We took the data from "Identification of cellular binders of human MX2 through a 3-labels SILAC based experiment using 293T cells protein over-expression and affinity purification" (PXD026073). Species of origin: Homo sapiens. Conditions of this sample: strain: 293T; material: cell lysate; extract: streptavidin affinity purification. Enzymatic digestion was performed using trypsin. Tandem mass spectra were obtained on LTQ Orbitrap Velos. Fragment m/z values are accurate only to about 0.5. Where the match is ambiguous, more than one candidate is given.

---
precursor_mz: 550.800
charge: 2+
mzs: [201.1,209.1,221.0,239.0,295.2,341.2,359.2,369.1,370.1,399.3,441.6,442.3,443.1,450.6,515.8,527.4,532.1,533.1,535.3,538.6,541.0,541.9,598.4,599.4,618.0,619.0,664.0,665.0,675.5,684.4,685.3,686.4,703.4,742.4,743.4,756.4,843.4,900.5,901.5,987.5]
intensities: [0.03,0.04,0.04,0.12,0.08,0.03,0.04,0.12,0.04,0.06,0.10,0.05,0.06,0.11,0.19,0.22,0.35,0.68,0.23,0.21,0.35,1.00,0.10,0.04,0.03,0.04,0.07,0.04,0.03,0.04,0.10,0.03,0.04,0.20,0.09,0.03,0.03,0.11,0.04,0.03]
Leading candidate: LSGTGSAGATIR[Label:13C(6)15N(4)]
Est. probability: 99%
Modified residues: a heavy SILAC label on R12; Calculated monoisotopic mass: 1099.5861 Da; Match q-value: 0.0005; Protein's organism: Homo sapiens
Annotated peaks:
201.1  b2
341.2  b4-H2O
359.2  b4
399.3  y3
450.6  y10 2+
527.4  y5
541.9  parent-H2O 2+
598.4  y6
599.4  y6 13C
684.4  b9-H2O
685.3  y7
686.4  y7 13C
742.4  y8
743.4  y8 13C
843.4  y9
900.5  y10
901.5  y10 13C
987.5  y11